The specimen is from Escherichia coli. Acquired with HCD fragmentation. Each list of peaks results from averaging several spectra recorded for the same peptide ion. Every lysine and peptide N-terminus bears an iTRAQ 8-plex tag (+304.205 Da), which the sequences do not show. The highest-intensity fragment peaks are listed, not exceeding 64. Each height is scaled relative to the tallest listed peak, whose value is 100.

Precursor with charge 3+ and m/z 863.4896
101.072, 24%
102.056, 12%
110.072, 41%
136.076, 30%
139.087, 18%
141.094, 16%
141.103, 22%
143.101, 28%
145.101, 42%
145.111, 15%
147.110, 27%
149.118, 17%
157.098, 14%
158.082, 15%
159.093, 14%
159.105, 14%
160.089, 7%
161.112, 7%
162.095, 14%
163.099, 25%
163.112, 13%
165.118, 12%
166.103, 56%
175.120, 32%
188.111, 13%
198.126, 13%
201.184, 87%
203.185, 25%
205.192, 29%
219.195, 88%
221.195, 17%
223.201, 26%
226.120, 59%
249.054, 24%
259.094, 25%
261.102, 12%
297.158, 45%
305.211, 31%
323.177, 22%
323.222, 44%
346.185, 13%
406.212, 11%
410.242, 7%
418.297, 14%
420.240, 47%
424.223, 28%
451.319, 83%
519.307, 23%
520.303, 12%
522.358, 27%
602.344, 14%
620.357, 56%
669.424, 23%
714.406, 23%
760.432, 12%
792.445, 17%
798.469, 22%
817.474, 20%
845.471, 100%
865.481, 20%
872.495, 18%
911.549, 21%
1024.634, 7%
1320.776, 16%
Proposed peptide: DVTPQPPQTPQALLEFAK (prob. 99%)
PTMs: only the fixed ones | Explained intensity: 39% | Cleavages seen: 11 of 17 | Protein: Protein YnjB (ynjB, P76223) | Protein positions: 160-177 | Species: Escherichia coli
What each peak is: immonium Q (101.072), immonium E (102.056), int(PQA) (297.158), intact tag (305.211), int(PQP) (323.177), int(PQAL) (410.242), b1 (420.240), int(TPQP) (424.223), y1 (451.319), b2 (519.307), b2+i (520.303), y2 (522.358), b3-18 (602.344), b3 (620.357), y3 (669.424), y4 (798.469), a5 (817.474), b5 (845.471), y13^2 (872.495), y5 (911.549), y6 (1024.634), y9 (1320.776)